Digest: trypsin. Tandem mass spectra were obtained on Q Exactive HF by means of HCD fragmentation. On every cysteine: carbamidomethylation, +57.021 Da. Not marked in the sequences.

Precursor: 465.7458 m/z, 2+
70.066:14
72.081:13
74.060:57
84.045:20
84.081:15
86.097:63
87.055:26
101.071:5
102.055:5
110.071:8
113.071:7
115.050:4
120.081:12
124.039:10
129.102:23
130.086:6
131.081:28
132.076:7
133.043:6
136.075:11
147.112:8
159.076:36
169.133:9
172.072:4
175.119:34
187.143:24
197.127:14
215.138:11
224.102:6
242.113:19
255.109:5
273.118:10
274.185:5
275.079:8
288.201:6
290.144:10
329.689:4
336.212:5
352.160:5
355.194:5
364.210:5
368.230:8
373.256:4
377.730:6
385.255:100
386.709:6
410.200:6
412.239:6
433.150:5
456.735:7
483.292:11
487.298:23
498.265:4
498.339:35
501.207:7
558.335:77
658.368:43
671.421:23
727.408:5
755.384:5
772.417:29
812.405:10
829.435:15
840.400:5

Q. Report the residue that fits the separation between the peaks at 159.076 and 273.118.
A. The observed gap, 114.042, agrees with the residue mass of asparagine (N), 114.043.

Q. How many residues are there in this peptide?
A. 8 residues.

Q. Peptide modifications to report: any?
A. No reportable modification.

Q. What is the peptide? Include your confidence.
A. TGNCLPLR
Assignment confidence: firm, 99%

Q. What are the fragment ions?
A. 175.12 [y1], 288.20 [y2], 385.26 [y3], 498.34 [y4], 658.37 [y5], 329.69 [y5^2], 772.42 [y6], 386.71 [y6^2], 829.44 [y7], 159.08 [b2], 273.12 [b3], 433.15 [b4], 368.23 [y3-NH3], 755.38 [y6-NH3], 812.41 [y7-NH3], 255.11 [b3-H2O], 74.06 [a1], 131.08 [a2], 456.74 [p-H2O^2], 172.07 [internal-GN], 275.08 [internal-NC], 70.07 [P immonium], 86.10 [L/I immonium], 87.06 [N immonium], 133.04 [C(cam) immonium]